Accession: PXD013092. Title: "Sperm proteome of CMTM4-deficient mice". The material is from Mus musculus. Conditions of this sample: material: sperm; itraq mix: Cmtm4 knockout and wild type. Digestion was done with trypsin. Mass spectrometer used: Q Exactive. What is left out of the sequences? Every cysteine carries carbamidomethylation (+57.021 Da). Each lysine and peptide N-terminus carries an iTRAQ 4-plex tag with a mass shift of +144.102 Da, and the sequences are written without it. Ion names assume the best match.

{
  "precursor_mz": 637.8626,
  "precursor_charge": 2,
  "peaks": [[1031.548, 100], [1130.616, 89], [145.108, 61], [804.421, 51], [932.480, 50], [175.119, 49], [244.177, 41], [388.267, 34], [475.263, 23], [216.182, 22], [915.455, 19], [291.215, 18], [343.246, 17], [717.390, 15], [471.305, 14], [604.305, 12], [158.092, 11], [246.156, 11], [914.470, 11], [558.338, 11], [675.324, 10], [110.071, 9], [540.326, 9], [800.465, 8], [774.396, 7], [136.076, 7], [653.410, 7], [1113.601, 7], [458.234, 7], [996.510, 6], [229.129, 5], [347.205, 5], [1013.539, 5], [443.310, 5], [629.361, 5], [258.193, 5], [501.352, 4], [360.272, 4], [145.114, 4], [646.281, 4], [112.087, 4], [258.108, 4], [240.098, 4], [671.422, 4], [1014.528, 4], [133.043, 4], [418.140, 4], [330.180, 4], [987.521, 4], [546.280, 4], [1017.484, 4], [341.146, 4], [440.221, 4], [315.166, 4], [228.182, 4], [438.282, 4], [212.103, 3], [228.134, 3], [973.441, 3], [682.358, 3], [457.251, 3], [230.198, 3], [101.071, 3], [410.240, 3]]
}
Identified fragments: y1 +R = 175.119, y2 +A = 246.156, y3 +T = 347.205, y4 +Q = 475.263, y5 +E = 604.305, y6 +L = 717.390, y7 +S = 804.421, y8 +Q = 932.480, y9 +V = 1031.548, b1 +V = 244.177, b2 +V = 343.246, b3 +Q = 471.305, b4 +S = 558.338, b5 +L = 671.422, b6 +E = 800.465, y1-NH3 = 158.092, y2-NH3 = 229.129, y3-NH3 = 330.180, y4-H2O = 457.251, y4-NH3 = 458.234, y8-H2O = 914.470, y8-NH3 = 915.455, y9-H2O = 1013.539, y9-NH3 = 1014.528, b4-H2O = 540.326, b5-H2O = 653.410, a1 = 216.182, a3 = 443.310, internal VQ = 228.134, internal EQ-H2O = 240.098, internal EQ = 258.108, internal VQS = 315.166, Imm-Q = 101.071, Imm-R-NH3 = 112.087, tag ion = 145.108
Match: VVQSLEQTAR
Confidence: 99%
Chemical formula: C51[13C]3H95N16[15N]O18
Mass error: -0.4 ppm
Intensity explained: 70%
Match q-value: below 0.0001
Source protein: Translin (Tsn, Q62348)
Position in protein: 27-36
Stretches of unproven order: none